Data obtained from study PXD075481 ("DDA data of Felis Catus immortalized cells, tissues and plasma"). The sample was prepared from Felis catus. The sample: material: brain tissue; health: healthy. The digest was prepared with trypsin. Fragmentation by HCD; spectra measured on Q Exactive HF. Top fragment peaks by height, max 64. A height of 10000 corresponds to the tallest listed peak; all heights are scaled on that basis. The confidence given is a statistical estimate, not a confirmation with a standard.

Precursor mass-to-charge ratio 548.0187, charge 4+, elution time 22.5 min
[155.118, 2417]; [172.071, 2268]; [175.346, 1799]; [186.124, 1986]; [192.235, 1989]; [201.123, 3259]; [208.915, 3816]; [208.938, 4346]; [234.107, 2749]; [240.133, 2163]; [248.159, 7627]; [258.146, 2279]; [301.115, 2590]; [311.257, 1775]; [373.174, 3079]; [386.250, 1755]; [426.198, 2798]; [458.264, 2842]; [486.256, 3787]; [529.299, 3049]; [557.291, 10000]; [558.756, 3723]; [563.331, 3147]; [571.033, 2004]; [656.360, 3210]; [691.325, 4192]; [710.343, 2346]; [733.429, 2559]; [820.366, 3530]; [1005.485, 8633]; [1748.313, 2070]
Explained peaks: 557.291 is b5, 1005.485 is y9, 248.159 is y2, 691.325 is y6, 486.256 is b4, 558.756 is y10-H2O^2, 820.366 is y7, 656.360 is b6, 373.174 is b3, 529.299 is a5, 458.264 is a4, 301.115 is int(NGE), 710.343 is y13^2, 258.146 is b2, 172.071 is int(NG), 240.133 is b2-H2O, 186.124 is int(GK)
Top hit: KEDIAVNGEVEGKEGEQETK
Confidence: very strong, 99%
PTMs: none; Molecular formula: C90H149N25O38; Calculated mass: 2188.0495 Da; Precursor mass error: -1.8 ppm; Matched intensity: 65%; Cleavages seen: 10 of 19; Order taken from the database: K1-E2, G8-E11, G12-K13, G15-E18, T19-K20